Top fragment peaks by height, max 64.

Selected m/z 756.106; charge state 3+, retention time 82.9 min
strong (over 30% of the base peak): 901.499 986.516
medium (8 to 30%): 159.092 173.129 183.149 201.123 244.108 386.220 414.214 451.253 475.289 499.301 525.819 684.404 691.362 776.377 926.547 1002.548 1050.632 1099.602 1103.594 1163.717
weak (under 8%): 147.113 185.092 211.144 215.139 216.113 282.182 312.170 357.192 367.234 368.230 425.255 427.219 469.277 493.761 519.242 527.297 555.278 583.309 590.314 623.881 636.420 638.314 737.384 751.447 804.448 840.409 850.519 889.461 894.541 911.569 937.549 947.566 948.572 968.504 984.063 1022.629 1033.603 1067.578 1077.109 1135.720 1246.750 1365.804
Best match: LSVDLRPLK(+27.99)ITTPLTDQTVK (confidence 0.90)
PTMs: formylation on K9; Backbone bonds with an ion: 15 of 19; Taxon: Mus musculus; Residues the ladder does not order: L5-R6, P7-L8, Q17-V19
Interpreted peaks: 901.499 = y8+; 1050.632 = b9+; 691.362 = y6+; 451.253 = y8++; 1002.548 = y9+; 926.547 = y16++; 525.819 = b9++; 1103.594 = y10+; 173.129 = a2+; 475.289 = y4+; 201.123 = b2+; 183.149 = internal PL-CO; 684.404 = b6+; 1163.717 = b10+; 804.448 = y7+; 1135.720 = a10+; 1033.603 = y18++; 1077.109 = y19++; 984.063 = y17++; 590.314 = y5+; 427.219 = internal PLTD; 282.182 = b3-H2O+; 1246.750 = b11-H2O+; 1365.804 = b12+; 211.144 = internal PL; 623.881 = b11-H2O++; 147.113 = y1+; 1022.629 = a9+; 894.541 = b8+; 215.139 = internal IT; 555.278 = internal PLTDQ; 367.234 = internal PLK(+27.99)

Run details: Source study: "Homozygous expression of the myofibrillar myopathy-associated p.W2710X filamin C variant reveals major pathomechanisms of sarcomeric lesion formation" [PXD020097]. Biological source: Mus musculus. Conditions of this sample: material: soleus muscle fiber sarcoplasm, laser-microdissected; extract: tryptic digest. Enzymatic digestion was performed using trypsin. The measurements were made on Q Exactive.